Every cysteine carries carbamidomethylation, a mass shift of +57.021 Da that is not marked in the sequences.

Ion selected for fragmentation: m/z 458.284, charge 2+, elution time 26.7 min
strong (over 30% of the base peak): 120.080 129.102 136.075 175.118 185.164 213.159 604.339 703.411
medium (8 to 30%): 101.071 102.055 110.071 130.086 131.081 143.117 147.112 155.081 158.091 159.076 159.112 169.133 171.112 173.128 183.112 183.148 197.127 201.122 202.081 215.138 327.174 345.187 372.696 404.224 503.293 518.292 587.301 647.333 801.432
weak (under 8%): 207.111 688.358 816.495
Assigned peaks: y1 (175.118), y4 (404.224), y5 (503.293), y6 (604.339), y7 (703.411), y8 (816.495), b2 (213.159), y1-NH3 (158.091), a2 (185.164), internal AS-CO (131.081), internal VA-CO (143.117), internal AS (159.076), internal VA (171.112), internal VT-CO (173.128), internal VT-H2O (183.112), internal VT (201.122)
Shortlist:
1. VLVTVASAR (0.99)
Molecular formula: C40H74N12O12; Share of listed intensity explained: 53%; Bond coverage: 6 of 8; Protein match: Uncharacterized protein (PTTT1_LOCUS5463, A0A8J9TE87); Protein positions: 230-238; Organism: Phaeodactylum tricornutum; Measured neutral mass: 914.553 Da; Order taken from the database: A6-A8

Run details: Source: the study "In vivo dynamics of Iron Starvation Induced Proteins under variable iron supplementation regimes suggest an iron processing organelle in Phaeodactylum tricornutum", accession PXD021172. Biological source: Phaeodactylum tricornutum. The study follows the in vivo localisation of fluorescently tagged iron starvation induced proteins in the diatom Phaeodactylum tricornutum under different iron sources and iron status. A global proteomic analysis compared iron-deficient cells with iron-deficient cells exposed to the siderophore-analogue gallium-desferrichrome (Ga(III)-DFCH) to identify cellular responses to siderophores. The proteins underwent trypsin digestion. Tandem mass spectra were obtained on Q Exactive Plus.